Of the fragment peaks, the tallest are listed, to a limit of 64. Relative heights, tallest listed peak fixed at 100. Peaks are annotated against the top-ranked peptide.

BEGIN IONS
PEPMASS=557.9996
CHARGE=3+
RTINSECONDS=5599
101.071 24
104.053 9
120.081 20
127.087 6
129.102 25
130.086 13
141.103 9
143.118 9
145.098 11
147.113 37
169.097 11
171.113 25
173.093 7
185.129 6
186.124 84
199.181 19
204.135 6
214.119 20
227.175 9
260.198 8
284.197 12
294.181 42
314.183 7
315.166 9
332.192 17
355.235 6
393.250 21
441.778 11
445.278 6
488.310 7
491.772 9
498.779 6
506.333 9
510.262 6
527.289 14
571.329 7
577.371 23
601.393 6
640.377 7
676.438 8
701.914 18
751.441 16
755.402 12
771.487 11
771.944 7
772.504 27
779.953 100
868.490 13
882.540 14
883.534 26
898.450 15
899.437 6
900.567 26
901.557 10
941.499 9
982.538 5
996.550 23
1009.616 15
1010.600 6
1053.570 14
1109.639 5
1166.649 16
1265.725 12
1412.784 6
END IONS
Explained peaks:
ion	m/z
y1	147.113
y2	294.181
y3	393.250
y4	506.333
y5	577.371
y6	676.438
y12²⁺	701.914
y13²⁺	751.441
y14²⁺	779.953
b2	171.113
b8	868.490
b9	996.550
b9²⁺	498.779
b11	1166.649
b12²⁺	640.377
y1-H2O	129.102
y1-NH3	130.086
a2	143.118
AI internal	185.129
VAI internal	284.197
Q immonium	101.071
F immonium	120.081
Best candidate: IGVLRVDDQVAIVFK (very strong)
Modifications: none | Formula: C77H130N20O21 | Monoisotopic mass: 1670.9719 Da | Error: +3.0 ppm | Cleavages seen: 10 of 14 | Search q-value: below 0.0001 | Precursor neutral mass: 1670.977 Da | Stretches of unproven order: L4-D8

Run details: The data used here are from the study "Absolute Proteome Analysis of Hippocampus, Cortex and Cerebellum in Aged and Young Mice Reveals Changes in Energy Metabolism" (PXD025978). The sample under study is from Mus musculus. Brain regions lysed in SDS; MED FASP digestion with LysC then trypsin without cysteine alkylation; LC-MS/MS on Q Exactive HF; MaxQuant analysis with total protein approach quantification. Experimental condition: strain: C57BL/10J; extract: SDS lysate, MED FASP LysC and trypsin digest. The proteins had been digested by trypsin. These are HCD spectra acquired on Q Exactive HF.